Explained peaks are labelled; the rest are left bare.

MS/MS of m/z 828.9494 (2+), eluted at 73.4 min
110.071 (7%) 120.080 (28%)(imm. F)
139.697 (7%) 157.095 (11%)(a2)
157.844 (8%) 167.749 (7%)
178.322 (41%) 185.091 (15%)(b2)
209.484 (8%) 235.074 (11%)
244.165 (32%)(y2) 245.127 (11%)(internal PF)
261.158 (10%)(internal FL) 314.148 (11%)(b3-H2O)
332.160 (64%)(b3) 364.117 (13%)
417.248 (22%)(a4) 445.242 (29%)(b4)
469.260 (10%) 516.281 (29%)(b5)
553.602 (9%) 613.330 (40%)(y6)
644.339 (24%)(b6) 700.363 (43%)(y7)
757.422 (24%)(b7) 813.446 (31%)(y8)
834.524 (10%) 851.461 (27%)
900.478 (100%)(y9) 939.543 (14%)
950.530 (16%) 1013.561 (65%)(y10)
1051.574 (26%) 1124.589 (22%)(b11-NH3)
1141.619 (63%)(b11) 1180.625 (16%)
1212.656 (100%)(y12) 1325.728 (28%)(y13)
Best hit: SPFLAQLSLSPNSAPK
Assignment confidence: secure, 99%
Runners-up: none close
Molecular formula: C75H121N19O23
Monoisotopic mass: 1655.8883 Da
Order not shown by the fragments: S1-P2, N12-A14, P15-K16
Likely also present: M[+15.9949]SELETVTYADILR, charge 2, m/z 828.91; its peaks: b2 235.074, b3 364.117, y7 851.461, y8 950.530, y9 1051.574, y10 1180.625

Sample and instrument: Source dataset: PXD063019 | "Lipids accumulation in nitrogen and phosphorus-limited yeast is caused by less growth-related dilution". Organisms in this study: Yarrowia lipolytica and Rhodotorula toruloides. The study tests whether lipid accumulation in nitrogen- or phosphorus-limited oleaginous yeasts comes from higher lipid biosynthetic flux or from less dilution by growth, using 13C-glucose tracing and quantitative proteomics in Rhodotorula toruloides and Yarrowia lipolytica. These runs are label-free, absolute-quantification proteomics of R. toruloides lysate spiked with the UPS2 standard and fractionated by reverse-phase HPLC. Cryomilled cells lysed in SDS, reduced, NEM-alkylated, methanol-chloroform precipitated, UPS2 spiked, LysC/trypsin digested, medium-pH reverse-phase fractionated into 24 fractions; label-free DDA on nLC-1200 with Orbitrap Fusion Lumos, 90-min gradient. Experimental condition: strain: IFO0880; material: cells; method: label-free data-dependent acquisition, Orbitrap Fusion Lumos. Protein cleavage by trypsin. MS/MS fragmentation: HCD.